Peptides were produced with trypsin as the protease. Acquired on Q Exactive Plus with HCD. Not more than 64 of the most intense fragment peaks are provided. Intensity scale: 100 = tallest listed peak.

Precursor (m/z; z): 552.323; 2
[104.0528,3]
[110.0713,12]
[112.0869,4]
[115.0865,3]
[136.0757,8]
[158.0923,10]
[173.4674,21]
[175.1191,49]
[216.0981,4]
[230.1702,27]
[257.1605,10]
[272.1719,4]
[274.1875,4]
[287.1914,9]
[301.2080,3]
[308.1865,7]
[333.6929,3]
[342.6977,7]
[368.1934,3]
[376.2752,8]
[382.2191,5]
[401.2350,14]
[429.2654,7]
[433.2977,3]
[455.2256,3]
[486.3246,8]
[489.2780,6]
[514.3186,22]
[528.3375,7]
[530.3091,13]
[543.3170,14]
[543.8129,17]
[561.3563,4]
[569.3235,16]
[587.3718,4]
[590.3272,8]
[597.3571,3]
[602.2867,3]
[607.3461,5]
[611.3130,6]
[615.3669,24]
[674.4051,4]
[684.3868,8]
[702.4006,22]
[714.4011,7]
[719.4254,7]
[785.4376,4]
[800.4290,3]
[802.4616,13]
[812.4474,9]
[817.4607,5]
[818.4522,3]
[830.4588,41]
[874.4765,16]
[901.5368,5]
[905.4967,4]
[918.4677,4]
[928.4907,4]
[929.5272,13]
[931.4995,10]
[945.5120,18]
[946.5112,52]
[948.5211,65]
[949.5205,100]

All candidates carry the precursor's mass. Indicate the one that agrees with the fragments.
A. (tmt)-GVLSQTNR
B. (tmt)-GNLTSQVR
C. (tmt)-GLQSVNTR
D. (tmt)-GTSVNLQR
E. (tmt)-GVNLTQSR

(tmt)-GNLTSQVR, choice B. b and y ions that find a matching peak: 4 for A, 12 for B, 7 for C, 5 for D and 4 for E.

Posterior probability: 99%
Fragment ions: immonium R-NH3 (112.0869), y1-NH3+ (158.0923), y1+ (175.1191), tag ion (230.1702), y2-NH3+ (257.1605), y2+ (274.1875), b1+ (287.1914), b2+ (401.2350), a3+ (486.3246), y4+ (489.2780), b3+ (514.3186), precursor-H2O++ (543.3170), precursor-NH3++ (543.8129), a4+ (587.3718), y5+ (590.3272), b4-H2O+ (597.3571), b4+ (615.3669), a5+ (674.4051), b5-H2O+ (684.3868), b5+ (702.4006), y7-NH3+ (800.4290), a6+ (802.4616), b6-H2O+ (812.4474), y7+ (817.4607), b6+ (830.4588), a7+ (901.5368), b7+ (929.5272)